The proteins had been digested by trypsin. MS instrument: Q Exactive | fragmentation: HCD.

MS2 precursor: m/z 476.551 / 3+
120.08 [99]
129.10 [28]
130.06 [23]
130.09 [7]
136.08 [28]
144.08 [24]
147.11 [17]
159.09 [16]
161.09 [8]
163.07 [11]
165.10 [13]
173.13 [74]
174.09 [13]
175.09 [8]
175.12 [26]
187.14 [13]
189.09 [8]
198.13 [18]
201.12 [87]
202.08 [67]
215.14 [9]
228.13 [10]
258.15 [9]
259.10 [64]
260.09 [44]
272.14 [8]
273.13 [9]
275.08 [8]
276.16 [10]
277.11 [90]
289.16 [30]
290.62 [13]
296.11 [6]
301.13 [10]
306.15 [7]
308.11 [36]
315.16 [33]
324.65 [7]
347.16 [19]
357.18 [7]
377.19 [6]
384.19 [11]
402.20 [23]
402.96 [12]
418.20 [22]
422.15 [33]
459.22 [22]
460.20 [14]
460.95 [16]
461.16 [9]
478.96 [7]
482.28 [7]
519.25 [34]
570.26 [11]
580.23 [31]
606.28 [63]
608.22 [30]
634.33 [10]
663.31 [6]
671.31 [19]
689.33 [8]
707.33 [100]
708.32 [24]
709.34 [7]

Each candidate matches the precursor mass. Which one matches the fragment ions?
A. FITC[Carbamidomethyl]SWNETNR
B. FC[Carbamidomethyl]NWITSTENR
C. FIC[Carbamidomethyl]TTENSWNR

Result: B, FC[Carbamidomethyl]NWITSTENR. Counting the matched b and y ions gives 3 for A, 9 for B and 2 for C.

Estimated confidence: almost certain, 99%
Marked peaks: [(175.12, "y1"), (289.16, "y2"), (418.20, "y3"), (519.25, "y4"), (606.28, "y5"), (707.33, "y6"), (308.11, "b2"), (422.15, "b3"), (608.22, "b4"), (272.14, "y2-NH3"), (402.20, "y7-NH3^2"), (580.23, "a4"), (461.16, "internal C[Carbamidomethyl]NW"), (120.08, "imm F"), (159.09, "imm W")]